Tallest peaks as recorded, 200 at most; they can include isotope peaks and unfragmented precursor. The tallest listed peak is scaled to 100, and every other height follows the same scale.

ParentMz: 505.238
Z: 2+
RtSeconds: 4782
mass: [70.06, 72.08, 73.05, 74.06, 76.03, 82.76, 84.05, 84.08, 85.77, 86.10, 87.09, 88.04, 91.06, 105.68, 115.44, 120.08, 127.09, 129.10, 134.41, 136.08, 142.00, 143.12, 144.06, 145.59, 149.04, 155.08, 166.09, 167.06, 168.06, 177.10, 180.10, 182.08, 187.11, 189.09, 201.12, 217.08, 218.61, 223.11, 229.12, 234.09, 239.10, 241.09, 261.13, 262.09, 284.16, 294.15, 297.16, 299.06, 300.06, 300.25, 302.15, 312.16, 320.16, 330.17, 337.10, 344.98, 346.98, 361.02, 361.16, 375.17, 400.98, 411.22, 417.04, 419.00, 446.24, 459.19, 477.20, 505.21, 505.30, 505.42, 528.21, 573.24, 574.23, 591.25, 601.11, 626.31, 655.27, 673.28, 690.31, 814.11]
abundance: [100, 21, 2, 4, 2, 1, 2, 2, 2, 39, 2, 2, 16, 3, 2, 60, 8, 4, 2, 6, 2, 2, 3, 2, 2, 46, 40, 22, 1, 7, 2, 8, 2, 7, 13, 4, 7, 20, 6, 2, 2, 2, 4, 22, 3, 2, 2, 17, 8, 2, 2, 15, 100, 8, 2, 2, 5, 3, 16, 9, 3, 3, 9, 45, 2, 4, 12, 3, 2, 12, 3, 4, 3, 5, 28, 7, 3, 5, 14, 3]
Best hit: DTIM[Oxidation]NVPGF
Certainty: firm
Molecular formula: C44H68N10O15S | Theoretical neutral mass: 1008.4586 Da | Explained intensity: 66% | Backbone bonds with an ion: 7 of 8 | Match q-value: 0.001 | Protein's organism: Homo sapiens | Measured neutral mass: 1008.461 Da | Order taken from the database: D1-T2
Peak identities: y1 (166.09), y2 (223.11), y3 (320.16), b2 (217.08), b3 (330.17), b4 (477.20), b5 (591.25), b6 (690.31), b3-H2O (312.16), b4-H2O (459.19), b5-H2O (573.24), b6-NH3 (673.28), a1 (88.04), a2 (189.09), int PG-CO (127.09), int PG (155.08), int M[Oxidation]N-CO (234.09), int IM[Oxidation] (261.13), int M[Oxidation]N (262.09), int M[Oxidation]NV (361.16), int IM[Oxidation]N (375.17), imm P (70.06), imm V (72.08), imm T (74.06), imm L/I (86.10), imm F (120.08)

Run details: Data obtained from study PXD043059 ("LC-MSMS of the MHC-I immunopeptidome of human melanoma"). Species of origin: Homo sapiens. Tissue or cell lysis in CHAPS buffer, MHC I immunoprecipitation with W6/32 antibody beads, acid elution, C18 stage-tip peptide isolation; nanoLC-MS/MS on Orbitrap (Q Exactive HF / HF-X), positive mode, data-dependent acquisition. Recorded for this sample: extract: MHC class I immunoprecipitated peptides. No protease step here; the peptides were measured undigested.